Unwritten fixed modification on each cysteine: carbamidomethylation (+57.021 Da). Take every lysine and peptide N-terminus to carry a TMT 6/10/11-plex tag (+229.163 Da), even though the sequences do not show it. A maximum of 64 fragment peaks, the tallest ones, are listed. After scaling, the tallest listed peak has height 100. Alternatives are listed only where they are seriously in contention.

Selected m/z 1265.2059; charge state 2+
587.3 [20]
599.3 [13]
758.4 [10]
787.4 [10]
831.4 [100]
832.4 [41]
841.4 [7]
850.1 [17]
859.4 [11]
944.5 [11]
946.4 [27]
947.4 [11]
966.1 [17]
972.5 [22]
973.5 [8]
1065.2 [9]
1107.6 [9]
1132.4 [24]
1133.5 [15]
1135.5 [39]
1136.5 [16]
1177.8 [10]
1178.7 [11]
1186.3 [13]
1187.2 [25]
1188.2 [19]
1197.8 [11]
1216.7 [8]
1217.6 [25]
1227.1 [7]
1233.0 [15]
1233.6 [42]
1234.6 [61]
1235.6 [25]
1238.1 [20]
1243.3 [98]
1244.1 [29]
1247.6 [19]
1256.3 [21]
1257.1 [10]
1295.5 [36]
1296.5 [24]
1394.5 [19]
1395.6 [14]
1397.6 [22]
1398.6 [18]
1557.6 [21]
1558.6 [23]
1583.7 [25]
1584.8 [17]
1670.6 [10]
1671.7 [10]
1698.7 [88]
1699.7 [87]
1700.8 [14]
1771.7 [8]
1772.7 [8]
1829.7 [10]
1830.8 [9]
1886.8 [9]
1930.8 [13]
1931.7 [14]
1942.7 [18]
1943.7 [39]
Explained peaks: y(5) (599.3); y(7) +MT (831.4); y(8) +D (946.4); y(10) +GE (1132.4); y(11) +Y (1295.5); y(12) +V (1394.5); y(13) +Y (1557.6); y(14) +L (1670.6); y(15) +T (1771.7); b(1) +K (587.3); b(3) +GN (758.4); b(4) +T (859.4); b(5) +L (972.5); b(6) +Y (1135.5); b(7) +V (1234.6); b(8) +Y (1397.6); b(10) +GE (1583.7); b(11) +D (1698.7); b(12) +M (1829.7); b(13) +T (1930.8); b(13)++ (966.1); b(15)++ +PT (1065.2); b(4)-H2O (841.4); b(7)-H2O (1216.7); b(7)-NH3 (1217.6); a(5) (944.5); a(6) (1107.6); precursor-H2O++ (1256.3); y(7) 13C (832.4); y(8) 13C (947.4); b(5) 13C (973.5); y(10) 13C (1133.5); b(6) 13C (1136.5); b(7) 13C (1235.6); y(11) 13C (1296.5); y(12) 13C (1395.6); b(8) 13C (1398.6); y(13) 13C (1558.6); b(10) 13C (1584.8); y(14) 13C (1671.7); b(11) 13C (1699.7); y(15) 13C (1772.7); b(12) 13C (1830.8); b(13) 13C (1931.7)
Possible peptides:
* KGNTLYVYGEDMTPTLLR (prob. 0.90)
Molecular formula: C108[13C]8H187N25[15N]2O33S
Error: +10.2 ppm
Explained intensity: 70%
Bonds covered: 12 of 17
Source protein: Negative elongation factor E (NELFE, P18615)
Species: Homo sapiens
Observed mass: 2528.397 Da

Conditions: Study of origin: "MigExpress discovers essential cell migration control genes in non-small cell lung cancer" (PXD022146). Sample: Homo sapiens. Experimental condition: material: cultured cells (cell lysate); medium: RPMI with 10% FBS. Enzymatic digestion was performed using trypsin. Fragmentation: CID; instrument: Orbitrap Fusion Lumos. Expect fragment mass errors of up to 0.5 m/z.